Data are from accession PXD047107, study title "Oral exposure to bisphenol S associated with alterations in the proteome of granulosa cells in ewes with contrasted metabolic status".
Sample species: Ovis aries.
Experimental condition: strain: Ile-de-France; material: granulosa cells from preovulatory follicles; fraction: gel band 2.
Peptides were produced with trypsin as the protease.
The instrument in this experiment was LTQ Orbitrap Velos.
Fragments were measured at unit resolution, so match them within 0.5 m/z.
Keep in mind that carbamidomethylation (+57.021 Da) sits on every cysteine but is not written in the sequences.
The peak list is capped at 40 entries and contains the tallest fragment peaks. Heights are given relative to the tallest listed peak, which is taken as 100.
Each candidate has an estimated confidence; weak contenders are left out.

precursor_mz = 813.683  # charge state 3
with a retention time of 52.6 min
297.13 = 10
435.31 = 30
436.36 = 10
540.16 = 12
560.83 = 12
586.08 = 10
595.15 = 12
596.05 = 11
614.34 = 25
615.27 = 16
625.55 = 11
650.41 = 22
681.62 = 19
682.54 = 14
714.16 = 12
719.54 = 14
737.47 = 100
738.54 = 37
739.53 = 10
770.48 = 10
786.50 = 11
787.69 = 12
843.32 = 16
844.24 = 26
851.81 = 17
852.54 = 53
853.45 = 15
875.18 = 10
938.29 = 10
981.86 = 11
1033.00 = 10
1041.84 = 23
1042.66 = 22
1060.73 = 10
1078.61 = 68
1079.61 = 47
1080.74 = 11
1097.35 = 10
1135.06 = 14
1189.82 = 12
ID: NGGETSEMYLIQPEDSSKPYR + a calcium ion in place of two protons (+37.947 Da) (site open)
Conf.: tentative, 40%
Observed mass: 2438.027 Da
Fragment matches: [(435.31, "y3"), (436.36, "y3+i"), (560.83, "b10(2+)"), (650.41, "y5"), (681.62, "b12(2+)"), (719.54, "y6-H2O"), (737.47, "y6"), (738.54, "y6+i"), (844.24, "b8"), (851.81, "b15(2+)"), (852.54, "y7"), (853.45, "y7+i"), (1041.84, "y17(2+)"), (1078.61, "y9"), (1079.61, "y9+i")]